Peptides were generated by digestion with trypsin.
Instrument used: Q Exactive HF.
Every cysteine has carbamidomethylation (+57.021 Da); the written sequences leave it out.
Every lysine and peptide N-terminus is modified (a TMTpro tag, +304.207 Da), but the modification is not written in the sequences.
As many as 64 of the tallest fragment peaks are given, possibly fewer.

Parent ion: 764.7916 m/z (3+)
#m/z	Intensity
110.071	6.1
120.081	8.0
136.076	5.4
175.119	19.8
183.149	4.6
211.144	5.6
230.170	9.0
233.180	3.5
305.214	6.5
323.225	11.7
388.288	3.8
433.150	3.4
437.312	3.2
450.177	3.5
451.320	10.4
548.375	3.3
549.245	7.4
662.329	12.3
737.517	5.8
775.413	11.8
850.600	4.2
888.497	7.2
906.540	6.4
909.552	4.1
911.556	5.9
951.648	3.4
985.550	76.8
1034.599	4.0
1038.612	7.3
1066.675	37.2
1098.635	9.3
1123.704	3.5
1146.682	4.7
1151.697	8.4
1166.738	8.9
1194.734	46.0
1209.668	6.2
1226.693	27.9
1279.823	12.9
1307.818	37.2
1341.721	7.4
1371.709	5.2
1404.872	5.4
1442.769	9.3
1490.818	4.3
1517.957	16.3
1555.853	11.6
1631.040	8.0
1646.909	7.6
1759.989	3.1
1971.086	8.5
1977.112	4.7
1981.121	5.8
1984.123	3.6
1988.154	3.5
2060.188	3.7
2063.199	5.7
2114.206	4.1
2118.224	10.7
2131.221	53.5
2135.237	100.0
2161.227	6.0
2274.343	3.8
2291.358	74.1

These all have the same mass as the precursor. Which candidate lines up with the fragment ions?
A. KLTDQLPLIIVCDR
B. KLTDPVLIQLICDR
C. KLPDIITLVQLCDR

A.

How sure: very strong
Interpreted peaks: y8 = 985.550 | b5 = 1194.734 | b4 = 1066.675 | b6 = 1307.818 | y10 = 1226.693 | y1 = 175.119 | b8 = 1517.957 | a6 = 1279.823 | y5 = 662.329 | y6 = 775.413 | y13 = 1555.853 | y12 = 1442.769 | y9 = 1098.635 | a5 = 1166.738 | b9 = 1631.040 | y11 = 1341.721 | y4 = 549.245 | y7 = 888.497 | cleaved tag = 305.214 | y10-NH3 = 1209.668 | b1 = 737.517 | int LP = 211.144 | b7 = 1404.872 | precursor 2+ = 1146.682 | int LP-CO = 183.149 | b2 = 850.600 | y3 = 450.177 | b3 = 951.648 | y3-NH3 = 433.150 | int LPLI = 437.312